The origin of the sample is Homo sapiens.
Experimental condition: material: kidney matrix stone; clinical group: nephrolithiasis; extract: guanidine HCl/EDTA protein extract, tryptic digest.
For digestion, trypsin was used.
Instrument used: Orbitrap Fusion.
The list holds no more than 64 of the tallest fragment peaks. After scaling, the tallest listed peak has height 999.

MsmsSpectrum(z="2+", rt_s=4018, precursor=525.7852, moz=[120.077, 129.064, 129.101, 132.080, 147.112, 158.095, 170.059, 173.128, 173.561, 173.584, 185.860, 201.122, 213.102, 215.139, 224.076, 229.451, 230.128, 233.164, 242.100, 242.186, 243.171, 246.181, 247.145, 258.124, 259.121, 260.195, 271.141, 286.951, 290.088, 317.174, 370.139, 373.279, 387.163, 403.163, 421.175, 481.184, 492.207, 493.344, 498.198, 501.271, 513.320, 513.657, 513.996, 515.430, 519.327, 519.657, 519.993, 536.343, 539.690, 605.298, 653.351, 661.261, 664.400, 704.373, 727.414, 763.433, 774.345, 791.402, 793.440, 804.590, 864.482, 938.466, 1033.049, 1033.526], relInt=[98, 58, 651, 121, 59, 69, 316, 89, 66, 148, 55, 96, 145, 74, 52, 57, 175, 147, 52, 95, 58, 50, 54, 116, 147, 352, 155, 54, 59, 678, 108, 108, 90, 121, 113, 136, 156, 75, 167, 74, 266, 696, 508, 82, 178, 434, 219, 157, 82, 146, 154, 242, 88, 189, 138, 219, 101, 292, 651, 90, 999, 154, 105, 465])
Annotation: 260.195 y2+ +KI, 373.279 y3+ +L, 536.343 y4+ +Y, 664.400 y5+ +Q, 793.440 y6+ +E, 864.482 y7+ +A, 258.124 b2+ +WA, 387.163 b3+ +E, 242.186 y2-H2O+, 243.171 y2-NH3+, 498.198 b4-NH3+, 661.261 b5-NH3+, 774.345 b6-NH3+, 230.128 a2+, 492.207 int AEQY
Sequences that fit:
#1 WAEQYLKI 0.99
Elemental formula: C51H75N11O13; Theoretical neutral mass: 1049.5546 Da; Cleavages seen: 6 of 7; Protein: Endoplasmic reticulum resident protein 29 (ERP29, P30040); Protein's organism: Homo sapiens; Specificity: one end was not made by the enzyme